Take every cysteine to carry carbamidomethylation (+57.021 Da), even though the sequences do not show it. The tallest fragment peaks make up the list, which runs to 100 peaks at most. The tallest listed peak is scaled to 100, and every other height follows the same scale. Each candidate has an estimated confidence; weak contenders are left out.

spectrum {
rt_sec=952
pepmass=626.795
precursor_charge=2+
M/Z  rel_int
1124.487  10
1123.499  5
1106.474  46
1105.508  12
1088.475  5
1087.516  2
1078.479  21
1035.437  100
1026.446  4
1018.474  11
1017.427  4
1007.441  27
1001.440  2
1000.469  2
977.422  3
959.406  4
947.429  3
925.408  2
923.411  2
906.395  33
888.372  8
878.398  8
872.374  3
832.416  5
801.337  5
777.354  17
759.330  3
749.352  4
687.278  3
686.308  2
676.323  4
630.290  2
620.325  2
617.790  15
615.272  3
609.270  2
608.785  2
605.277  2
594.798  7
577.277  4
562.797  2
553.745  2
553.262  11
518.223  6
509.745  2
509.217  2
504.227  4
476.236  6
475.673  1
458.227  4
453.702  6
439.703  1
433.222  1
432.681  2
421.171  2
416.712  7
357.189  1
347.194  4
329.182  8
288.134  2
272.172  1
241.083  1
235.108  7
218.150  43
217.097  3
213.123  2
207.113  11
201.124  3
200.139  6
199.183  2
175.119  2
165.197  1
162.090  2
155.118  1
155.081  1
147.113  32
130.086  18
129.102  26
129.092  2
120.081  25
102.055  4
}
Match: FSADRAEEEAK, 0.99
Modifications: none
Elemental formula: C52H81N15O21
Calculated mass: 1251.5731 Da
Backbone bonds with an ion: 9 of 10
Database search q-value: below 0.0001
Source protein: Uncharacterized protein (TGME49_265840, S8G7H9)
Protein positions: 708-718
Measured neutral mass: 1251.575 Da
Order taken from the database: A3-D4
Marked peaks:
- imm. E, 102.055
- imm. F, 120.081
- y1-H2O, 129.102
- y1-NH3, 130.086
- y1, 147.113
- y2-H2O, 200.139
- y2-NH3, 201.124
- a2, 207.113
- b2-H2O, 217.097
- y2, 218.150
- b2, 235.108
- b3-H2O, 288.134
- y3-H2O, 329.182
- y3, 347.194
- internal RAE, 357.189
- y7(2+), 416.712
- b4, 421.171
- b8(2+), 453.702
- y4-H2O, 458.227
- y4, 476.236
- b9-H2O(2+), 509.217
- y9(2+), 509.745
- b9(2+), 518.223
- y10(2+), 553.262
- b10(2+), 553.745
- b5, 577.277
- y5, 605.277
- prec-H2O(2+), 617.790
- y6, 676.323
- b7, 777.354
- y7, 832.416
- a8, 878.398
- b8, 906.395
- y9-H2O, 1000.469
- a9, 1007.441
- b9-H2O, 1017.427
- y9, 1018.474
- b9, 1035.437
- a10, 1078.479
- y10-H2O, 1087.516
- b10-H2O, 1088.475
- y10, 1105.508
- b10, 1106.474

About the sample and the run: This sample is of Toxoplasma gondii ME49 origin. The proteins underwent trypsin digestion. Spectra were acquired on Orbitrap Eclipse.